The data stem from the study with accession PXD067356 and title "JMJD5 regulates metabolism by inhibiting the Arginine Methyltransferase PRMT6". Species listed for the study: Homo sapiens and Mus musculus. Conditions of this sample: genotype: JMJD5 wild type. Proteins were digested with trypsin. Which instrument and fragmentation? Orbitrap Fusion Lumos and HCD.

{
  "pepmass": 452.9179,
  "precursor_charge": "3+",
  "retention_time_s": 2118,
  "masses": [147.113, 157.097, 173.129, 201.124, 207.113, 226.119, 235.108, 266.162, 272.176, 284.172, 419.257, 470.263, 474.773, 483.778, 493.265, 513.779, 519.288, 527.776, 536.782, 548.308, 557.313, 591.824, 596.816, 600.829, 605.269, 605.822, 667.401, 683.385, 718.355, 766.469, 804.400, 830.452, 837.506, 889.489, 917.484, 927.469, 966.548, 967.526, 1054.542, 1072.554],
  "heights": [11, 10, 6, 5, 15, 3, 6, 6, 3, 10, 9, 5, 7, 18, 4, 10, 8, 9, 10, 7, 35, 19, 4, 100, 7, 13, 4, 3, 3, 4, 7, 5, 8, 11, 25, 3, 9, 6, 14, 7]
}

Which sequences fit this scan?
(+43.01)-LSFEAVRNIHK
Confidence: 85%

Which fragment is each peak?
{"y(1)": 147.113, "b(1)": 157.097, "internal SF-CO": 207.113, "b(2)-H2O": 226.119, "internal SF": 235.108, "y(2)-H2O": 266.162, "y(2)": 284.172, "y(7)^2": 419.257, "y(8)-H2O^2": 474.773, "y(8)^2": 483.778, "y(9)-H2O^2": 548.308, "y(9)^2": 557.313, "y(10)-H2O^2": 591.824, "b(10)-H2O^2": 596.816, "y(10)^2": 600.829, "b(10)^2": 605.822, "y(5)": 667.401, "y(6)": 766.469, "y(7)": 837.506, "y(8)": 966.548}

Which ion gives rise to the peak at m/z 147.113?
m/z 147.113 = y(1); the last residue (K), charge 1+.

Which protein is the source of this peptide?
Stromal interaction molecule 1 (STIM1, Q13586, Homo sapiens), residues 63 to 73; the same sequence is also encoded elsewhere (other genes: 1).